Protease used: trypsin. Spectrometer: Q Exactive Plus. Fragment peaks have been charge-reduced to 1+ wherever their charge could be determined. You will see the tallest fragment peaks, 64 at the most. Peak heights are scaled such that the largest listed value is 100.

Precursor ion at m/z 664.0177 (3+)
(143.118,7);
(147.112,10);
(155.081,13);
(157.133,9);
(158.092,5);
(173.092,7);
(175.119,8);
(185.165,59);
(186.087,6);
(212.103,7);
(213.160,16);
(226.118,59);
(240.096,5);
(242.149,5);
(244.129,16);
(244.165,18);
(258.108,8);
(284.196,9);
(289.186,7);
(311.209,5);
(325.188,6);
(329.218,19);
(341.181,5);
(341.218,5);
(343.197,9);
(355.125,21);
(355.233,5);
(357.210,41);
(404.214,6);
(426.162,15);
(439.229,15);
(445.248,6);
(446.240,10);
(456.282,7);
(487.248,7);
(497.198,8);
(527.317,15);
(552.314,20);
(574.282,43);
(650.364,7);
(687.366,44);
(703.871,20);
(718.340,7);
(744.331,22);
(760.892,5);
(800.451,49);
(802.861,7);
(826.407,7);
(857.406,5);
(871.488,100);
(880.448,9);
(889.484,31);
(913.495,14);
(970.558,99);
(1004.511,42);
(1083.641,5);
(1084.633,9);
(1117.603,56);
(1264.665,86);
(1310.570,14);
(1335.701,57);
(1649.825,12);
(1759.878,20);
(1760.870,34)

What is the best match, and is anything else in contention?
VIQENAAFLDSHIIYTR
Assignment confidence: 0.99
Also possible: none close

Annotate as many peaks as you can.
y1 175.119
y3 439.229
y4 552.314
y7 889.484
y7^2+ 445.248
y8 1004.511
y9 1117.603
y10 1264.665
y11 1335.701
y12^2+ 703.871
y13^2+ 760.892
y14 1649.825
b2 213.160
b3 341.218
y1-17 158.092
y15-18 1759.878
y15-17 1760.870
y15-18^2+ 880.448
a2 185.165
internal NA 186.087
internal QE-18 240.096
internal IQ 242.149
internal QE 258.108

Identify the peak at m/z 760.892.
At m/z 760.892: y13^2+, corresponding to the last 13 residues (NAAFLDSHIIYTR), charge 2+.

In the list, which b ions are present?
b2 and b3.